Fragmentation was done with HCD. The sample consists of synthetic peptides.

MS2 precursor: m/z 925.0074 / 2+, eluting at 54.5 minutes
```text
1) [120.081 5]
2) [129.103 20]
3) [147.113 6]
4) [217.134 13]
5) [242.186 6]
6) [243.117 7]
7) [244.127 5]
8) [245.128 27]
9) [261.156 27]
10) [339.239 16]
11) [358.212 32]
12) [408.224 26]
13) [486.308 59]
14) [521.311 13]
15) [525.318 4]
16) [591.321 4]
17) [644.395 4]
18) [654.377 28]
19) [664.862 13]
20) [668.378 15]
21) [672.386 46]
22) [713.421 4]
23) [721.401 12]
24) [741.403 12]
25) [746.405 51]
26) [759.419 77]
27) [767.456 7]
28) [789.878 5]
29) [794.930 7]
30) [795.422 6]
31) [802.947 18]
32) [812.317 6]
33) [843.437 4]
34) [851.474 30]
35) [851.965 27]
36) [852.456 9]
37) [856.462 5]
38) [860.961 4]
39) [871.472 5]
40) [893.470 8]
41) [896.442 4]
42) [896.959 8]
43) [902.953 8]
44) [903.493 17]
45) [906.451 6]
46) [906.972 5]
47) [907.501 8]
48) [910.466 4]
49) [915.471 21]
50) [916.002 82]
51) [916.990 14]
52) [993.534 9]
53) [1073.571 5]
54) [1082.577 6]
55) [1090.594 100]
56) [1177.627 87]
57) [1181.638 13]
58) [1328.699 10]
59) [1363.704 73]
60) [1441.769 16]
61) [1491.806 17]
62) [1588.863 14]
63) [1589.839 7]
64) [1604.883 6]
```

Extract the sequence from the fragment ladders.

Precursor m/z 925.0074 at 2+ works out to 1848.000 Da neutral mass.

The y ladder begins at 19.018 (water plus a proton) and is read from the C-terminus:
y1 147.113: +128.095 = K
y2 261.156: +114.043 = N
y3 408.224: +147.068 = F
y4 521.311: +113.087 = L/I
y5 668.378: +147.067 = F
y6 767.456: +99.078 = V
y8 993.534: +226.078 = a gap (could be E + P, in either order)
y9 1090.594: +97.060 = P
y10 1177.627: +87.033 = S
y11 1363.704: +186.077 = W
y12 1491.806: +128.102 = K
y13 1604.883: +113.077 = L/I
Step from the last y ion to MH+: 244.12 = a gap (could be F + P, or L/I + M, in either order)

In the b series, reading runs from the N-terminus and begins at a proton (1.007):
b2 245.128: +244.121 = a gap (could be F + P, or L/I + M, in either order)
b3 358.212: +113.084 = L/I
b4 486.308: +128.096 = K
b5 672.386: +186.078 = W
b6 759.419: +87.033 = S
b7 856.462: +97.043 = P
b9 1082.577: +226.115 = a gap (could be E + P, in either order)
b10 1181.638: +99.061 = V
b11 1328.699: +147.061 = F
b13 1588.863: +260.164 = a gap (could be F + L/I, in either order)
From the last b ion to the whole peptide (MH+, less water): 242.13 = a gap (could be E + L/I, or K + N, in either order)

What the steps support is <gap 244.121>LKWSP<gap 226.115>VFLFNK; they leave the rest open. Any L could be I.

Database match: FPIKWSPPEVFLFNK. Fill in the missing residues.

Gap 244.121 -> FP (244.121)
Gap 226.115 -> PE (226.095)
Total: 1847.997 Da calculated, 1848.000 Da from the precursor.

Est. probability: 0.99
Marked peaks:
| m/z | ion |
|---|---|
| 147.113 | y1 |
| 261.156 | y2 |
| 408.224 | y3 |
| 521.311 | y4 |
| 668.378 | y5 |
| 767.456 | y6 |
| 993.534 | y8 |
| 1090.594 | y9 |
| 1177.627 | y10 |
| 1363.704 | y11 |
| 1491.806 | y12 |
| 746.405 | y12(2+) |
| 1604.883 | y13 |
| 802.947 | y13(2+) |
| 851.474 | y14(2+) |
| 245.128 | b2 |
| 358.212 | b3 |
| 486.308 | b4 |
| 672.386 | b5 |
| 759.419 | b6 |
| 856.462 | b7 |
| 1082.577 | b9 |
| 1181.638 | b10 |
| 591.321 | b10(2+) |
| 1328.699 | b11 |
| 664.862 | b11(2+) |
| 721.401 | b12(2+) |
| 1588.863 | b13 |
| 794.930 | b13(2+) |
| 851.965 | b14(2+) |
| 129.103 | y1-18 |
| 244.127 | y2-17 |
| 1073.571 | y9-17 |
| 654.377 | b5-18 |
| 741.403 | b6-18 |
| 843.437 | b14-17(2+) |
| 217.134 | a2 |
| 644.395 | a5 |
| 916.002 | precursor-18(2+) |
| 242.186 | int IK |
| 339.239 | int PIK |
| 525.318 | int PIKW |
| 120.081 | Imm-F |